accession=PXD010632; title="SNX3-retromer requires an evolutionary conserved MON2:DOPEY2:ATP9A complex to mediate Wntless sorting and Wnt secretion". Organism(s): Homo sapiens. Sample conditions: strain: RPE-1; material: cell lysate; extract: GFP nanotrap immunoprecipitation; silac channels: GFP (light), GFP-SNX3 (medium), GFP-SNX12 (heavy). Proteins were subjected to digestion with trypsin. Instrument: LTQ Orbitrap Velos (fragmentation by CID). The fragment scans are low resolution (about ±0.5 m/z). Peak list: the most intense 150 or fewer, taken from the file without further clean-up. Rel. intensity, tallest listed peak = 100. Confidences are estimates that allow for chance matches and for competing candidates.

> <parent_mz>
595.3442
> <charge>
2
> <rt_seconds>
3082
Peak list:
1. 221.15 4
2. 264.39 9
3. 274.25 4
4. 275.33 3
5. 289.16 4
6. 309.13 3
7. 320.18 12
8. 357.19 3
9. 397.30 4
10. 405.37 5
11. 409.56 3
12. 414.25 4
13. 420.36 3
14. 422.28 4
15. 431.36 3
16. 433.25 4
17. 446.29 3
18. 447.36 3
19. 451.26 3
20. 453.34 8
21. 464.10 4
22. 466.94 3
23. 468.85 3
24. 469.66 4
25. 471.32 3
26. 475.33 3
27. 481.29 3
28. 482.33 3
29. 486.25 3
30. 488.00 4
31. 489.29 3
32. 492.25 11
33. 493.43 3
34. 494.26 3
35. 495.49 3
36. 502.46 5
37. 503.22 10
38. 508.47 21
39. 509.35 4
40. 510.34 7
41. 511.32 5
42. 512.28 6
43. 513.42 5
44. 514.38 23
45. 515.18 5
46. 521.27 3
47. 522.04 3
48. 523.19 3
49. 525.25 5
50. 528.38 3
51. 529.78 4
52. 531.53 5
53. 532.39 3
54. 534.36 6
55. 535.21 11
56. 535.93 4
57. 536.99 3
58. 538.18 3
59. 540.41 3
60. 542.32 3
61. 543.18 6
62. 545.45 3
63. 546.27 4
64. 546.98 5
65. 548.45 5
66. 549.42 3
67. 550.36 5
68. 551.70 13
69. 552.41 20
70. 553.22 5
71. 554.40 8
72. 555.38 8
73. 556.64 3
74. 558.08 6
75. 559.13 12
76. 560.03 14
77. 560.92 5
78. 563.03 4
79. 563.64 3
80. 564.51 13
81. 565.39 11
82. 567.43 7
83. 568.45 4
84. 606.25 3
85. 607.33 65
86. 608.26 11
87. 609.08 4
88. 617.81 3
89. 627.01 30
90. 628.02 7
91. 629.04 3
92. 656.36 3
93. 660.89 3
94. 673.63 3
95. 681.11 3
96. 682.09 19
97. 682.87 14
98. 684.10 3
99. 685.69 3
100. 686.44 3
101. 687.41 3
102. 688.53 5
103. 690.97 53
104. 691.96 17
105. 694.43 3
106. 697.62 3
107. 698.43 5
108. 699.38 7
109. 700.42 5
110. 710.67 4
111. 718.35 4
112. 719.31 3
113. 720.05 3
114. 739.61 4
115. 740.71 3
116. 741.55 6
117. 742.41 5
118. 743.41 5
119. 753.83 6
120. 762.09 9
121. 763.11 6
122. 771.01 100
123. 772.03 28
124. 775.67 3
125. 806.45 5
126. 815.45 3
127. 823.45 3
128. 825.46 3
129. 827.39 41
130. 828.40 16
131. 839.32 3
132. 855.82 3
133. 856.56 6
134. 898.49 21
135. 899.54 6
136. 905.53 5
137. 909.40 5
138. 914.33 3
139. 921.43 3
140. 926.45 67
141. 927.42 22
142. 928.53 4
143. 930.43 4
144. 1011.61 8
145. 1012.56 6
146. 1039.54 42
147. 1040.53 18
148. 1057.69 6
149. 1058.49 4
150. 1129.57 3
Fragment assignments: 264.39 [y(2) +LK(+4.03)], 420.36 [y(4) +GV], 698.43 [y(6) +DY], 827.39 [y(7) +E], 514.38 [y(9)++ +LS], 492.25 [b(4)], 607.33 [b(5) +D], 926.45 [b(8) +YGV], 1039.54 [b(9) +L], 475.33 [b(4)-NH3], 909.40 [b(8)-NH3], 898.49 [a(8)], 493.43 [b(4) 13C], 608.26 [b(5) 13C], 828.40 [y(7) 13C], 927.42 [b(8) 13C], 1040.53 [b(9) 13C]
Shortlist:
#1 R(+6.02)LSEDYGVLK(+4.03) 95%
PTMs: a heavy SILAC label on R1 and a SILAC label on K10
Molecular formula: C46[13C]6H82[2H]4N14O17
Calculated mass: 1188.6748 Da
Precursor mass error: -0.8 ppm
Bond coverage: 7 of 9
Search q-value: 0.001
Taxon: Homo sapiens
Measured neutral mass: 1188.674 Da
Order taken from the database: L2-S3, G7-V8